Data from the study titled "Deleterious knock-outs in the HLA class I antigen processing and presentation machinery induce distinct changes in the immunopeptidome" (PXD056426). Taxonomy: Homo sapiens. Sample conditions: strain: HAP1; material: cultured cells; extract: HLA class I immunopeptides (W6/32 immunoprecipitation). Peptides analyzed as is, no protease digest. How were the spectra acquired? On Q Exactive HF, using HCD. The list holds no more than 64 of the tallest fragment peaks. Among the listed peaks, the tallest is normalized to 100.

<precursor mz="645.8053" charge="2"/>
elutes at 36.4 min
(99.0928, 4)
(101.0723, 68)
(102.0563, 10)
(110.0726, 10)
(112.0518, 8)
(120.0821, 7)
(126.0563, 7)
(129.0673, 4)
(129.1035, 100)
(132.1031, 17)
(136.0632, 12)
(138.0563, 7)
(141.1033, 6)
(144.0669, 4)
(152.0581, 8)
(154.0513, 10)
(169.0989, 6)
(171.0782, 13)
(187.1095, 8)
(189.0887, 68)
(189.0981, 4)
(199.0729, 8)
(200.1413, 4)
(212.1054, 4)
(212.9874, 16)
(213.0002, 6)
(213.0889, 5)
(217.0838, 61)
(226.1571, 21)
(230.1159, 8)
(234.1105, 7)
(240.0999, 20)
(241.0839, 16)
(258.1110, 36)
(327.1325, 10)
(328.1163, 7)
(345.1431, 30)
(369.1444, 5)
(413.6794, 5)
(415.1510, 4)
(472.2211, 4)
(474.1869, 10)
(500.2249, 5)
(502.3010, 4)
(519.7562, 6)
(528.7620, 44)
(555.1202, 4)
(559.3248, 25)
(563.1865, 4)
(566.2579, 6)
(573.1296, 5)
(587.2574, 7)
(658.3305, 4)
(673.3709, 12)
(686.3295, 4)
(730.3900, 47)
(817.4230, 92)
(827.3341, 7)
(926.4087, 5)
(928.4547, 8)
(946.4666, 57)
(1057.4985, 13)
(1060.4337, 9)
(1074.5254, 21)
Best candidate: SEQESGNGRDVL (confidence 99%)
PTMs: none
Elemental formula: C50H83N17O23
Theoretical neutral mass: 1289.5848 Da
Precursor error: +8.7 ppm
Share of listed intensity explained: 65%
Protein: Transformation/transcription domain-associated protein (TRRAP, Q9Y4A5)
Order taken from the database: S1-E2, R9-D10
Labelled peaks:
(99.0928, 4) "?"
(101.0723, 68) "immonium Q"
(102.0563, 10) "immonium E"
(110.0726, 10) "?"
(112.0518, 8) "?"
(120.0821, 7) "?"
(126.0563, 7) "?"
(129.0673, 4) "?"
(129.1035, 100) "?"
(132.1031, 17) "y1+"
(136.0632, 12) "?"
(138.0563, 7) "?"
(141.1033, 6) "?"
(144.0669, 4) "?"
(152.0581, 8) "?"
(154.0513, 10) "?"
(169.0989, 6) "?"
(171.0782, 13) "?"
(187.1095, 8) "?"
(189.0887, 68) "a2+"
(189.0981, 4) "?"
(199.0729, 8) "b2-H2O+"
(200.1413, 4) "?"
(212.1054, 4) "?"
(212.9874, 16) "?"
(213.0002, 6) "?"
(213.0889, 5) "?"
(217.0838, 61) "b2+"
(226.1571, 21) "?"
(230.1159, 8) "int(EQ-CO)"
(234.1105, 7) "?"
(240.0999, 20) "int(EQ-H2O)"
(241.0839, 16) "?"
(258.1110, 36) "int(EQ)"
(327.1325, 10) "b3-H2O+"
(328.1163, 7) "b3-NH3+"
(345.1431, 30) "b3+"
(369.1444, 5) "?"
(413.6794, 5) "?"
(415.1510, 4) "?"
(472.2211, 4) "?"
(474.1869, 10) "b4+"
(500.2249, 5) "?"
(502.3010, 4) "y4+"
(519.7562, 6) "?"
(528.7620, 44) "y10-H2O++"
(555.1202, 4) "?"
(559.3248, 25) "y5+"
(563.1865, 4) "?"
(566.2579, 6) "?"
(573.1296, 5) "?"
(587.2574, 7) "?"
(658.3305, 4) "?"
(673.3709, 12) "y6+"
(686.3295, 4) "?"
(730.3900, 47) "y7+"
(817.4230, 92) "y8+"
(827.3341, 7) "?"
(926.4087, 5) "?"
(928.4547, 8) "y9-H2O+"
(946.4666, 57) "y9+"
(1057.4985, 13) "y10-NH3+"
(1060.4337, 9) "b10+"
(1074.5254, 21) "y10+"